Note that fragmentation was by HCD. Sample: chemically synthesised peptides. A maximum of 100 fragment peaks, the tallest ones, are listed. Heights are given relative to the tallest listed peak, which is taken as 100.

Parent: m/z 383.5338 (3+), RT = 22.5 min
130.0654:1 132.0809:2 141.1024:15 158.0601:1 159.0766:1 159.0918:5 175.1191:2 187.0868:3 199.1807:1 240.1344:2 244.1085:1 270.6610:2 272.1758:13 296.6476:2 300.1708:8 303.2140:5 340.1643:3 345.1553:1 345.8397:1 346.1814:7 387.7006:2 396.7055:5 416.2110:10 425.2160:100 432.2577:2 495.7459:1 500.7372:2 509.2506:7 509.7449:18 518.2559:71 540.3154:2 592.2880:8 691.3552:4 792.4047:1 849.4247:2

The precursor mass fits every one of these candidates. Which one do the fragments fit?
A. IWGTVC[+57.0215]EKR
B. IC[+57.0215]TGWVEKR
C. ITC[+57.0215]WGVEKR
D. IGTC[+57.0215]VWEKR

(A)

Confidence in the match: 99%
Peak labels: 425.2160: y7(2+); 518.2559: y8(2+); 509.7449: y8-NH3(2+); 272.1758: a2; 416.2110: y7-H2O(2+); 300.1708: b2; 592.2880: y4; 509.2506: y8-H2O(2+); 346.1814: y5(2+); 159.0918: imm W; 303.2140: y2; 396.7055: y6(2+); 691.3552: y5; 849.4247: y7; 175.1191: y1; 432.2577: y3; 296.6476: y4(2+); 387.7006: y6-H2O(2+); 159.0766: internal GT; 345.8397: y8(3+); 792.4047: y6; 244.1085: internal WG; 345.1553: internal WGT